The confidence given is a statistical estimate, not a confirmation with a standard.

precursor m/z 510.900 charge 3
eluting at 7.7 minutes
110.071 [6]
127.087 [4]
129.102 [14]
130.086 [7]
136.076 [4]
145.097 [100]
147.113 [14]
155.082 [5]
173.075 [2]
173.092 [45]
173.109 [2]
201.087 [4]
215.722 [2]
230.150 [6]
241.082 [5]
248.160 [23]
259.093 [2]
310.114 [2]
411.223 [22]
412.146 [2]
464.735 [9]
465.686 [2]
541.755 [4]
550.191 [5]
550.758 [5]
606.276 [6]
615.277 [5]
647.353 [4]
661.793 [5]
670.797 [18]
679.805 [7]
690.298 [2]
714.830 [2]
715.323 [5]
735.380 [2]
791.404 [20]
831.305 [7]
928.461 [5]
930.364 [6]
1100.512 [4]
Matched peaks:
m/z 147.113: y1
m/z 248.160: y2
m/z 411.223: y3
m/z 647.353: y5
m/z 791.404: y7
m/z 928.461: y8
m/z 464.735: y8^2+
m/z 1100.512: y10
m/z 550.758: y10^2+
m/z 615.277: y11^2+
m/z 679.805: y12^2+
m/z 715.323: y13^2+
m/z 173.092: b2
m/z 129.102: y1-18
m/z 130.086: y1-17
m/z 230.150: y2-18
m/z 541.755: y10-18^2+
m/z 606.276: y11-18^2+
m/z 670.797: y12-18^2+
m/z 155.082: b2-18
m/z 145.097: a2
m/z 201.087: internal-AQ(deam)
m/z 241.082: internal-Q(deam)E-18
m/z 259.093: internal-Q(deam)E
m/z 310.114: internal-GDH
m/z 110.071: imm H
m/z 136.076: imm Y
Peptide candidates:
- TAQ(deam)EGDHGSHVYTK (0.98)
PTMs: deamidation on Q3 | Elemental formula: C64H95N19O25 | Share of listed intensity explained: 89% | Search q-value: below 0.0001 | Stretches of unproven order: G5-D6, G8-S9, H10-V11

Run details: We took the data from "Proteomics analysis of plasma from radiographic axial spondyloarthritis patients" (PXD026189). The sample is from Homo sapiens. Sample conditions: material: depleted plasma; treatment: adalimumab; clinical group: axial spondyloarthritis, non-responder. Peptides were generated by digestion with trypsin. Acquired on Q Exactive HF.